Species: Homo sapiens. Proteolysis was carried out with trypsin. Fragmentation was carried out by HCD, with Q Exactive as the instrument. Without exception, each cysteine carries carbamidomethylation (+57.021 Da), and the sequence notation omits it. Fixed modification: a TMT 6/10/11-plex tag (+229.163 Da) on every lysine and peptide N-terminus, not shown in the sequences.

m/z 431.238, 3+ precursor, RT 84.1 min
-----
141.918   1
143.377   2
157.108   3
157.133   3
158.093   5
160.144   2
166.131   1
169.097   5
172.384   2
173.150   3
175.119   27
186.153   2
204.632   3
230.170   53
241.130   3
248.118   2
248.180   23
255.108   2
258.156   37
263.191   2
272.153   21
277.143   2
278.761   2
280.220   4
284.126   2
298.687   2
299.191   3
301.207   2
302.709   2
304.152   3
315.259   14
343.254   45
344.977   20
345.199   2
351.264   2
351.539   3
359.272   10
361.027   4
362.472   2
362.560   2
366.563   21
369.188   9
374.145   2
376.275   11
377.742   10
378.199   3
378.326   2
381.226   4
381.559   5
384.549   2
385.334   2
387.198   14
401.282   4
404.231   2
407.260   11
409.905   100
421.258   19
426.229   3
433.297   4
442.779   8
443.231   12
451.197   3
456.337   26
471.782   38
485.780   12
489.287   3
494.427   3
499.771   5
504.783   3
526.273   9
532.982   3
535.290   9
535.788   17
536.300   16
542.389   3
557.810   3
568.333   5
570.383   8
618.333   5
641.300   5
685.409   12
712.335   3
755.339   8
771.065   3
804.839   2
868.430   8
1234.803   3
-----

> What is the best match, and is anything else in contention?
IINDREM[Oxidation]R
P(correct): 99%
Next best: none in contention

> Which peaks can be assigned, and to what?
y1 175.119, y3 451.197, y4 2+ 304.152, b1 343.254, b2 456.337, b3 570.383, b4 685.409, b5 2+ 421.258, b6 2+ 485.780, y1-H2O 157.108, y1-NH3 158.093, y2-CH4SO 258.156, y3-CH4SO 387.198, y4-CH4SO 2+ 272.153, a1 315.259, a3 542.389, parent-CH4SO 3+ 409.905, intact tag 230.170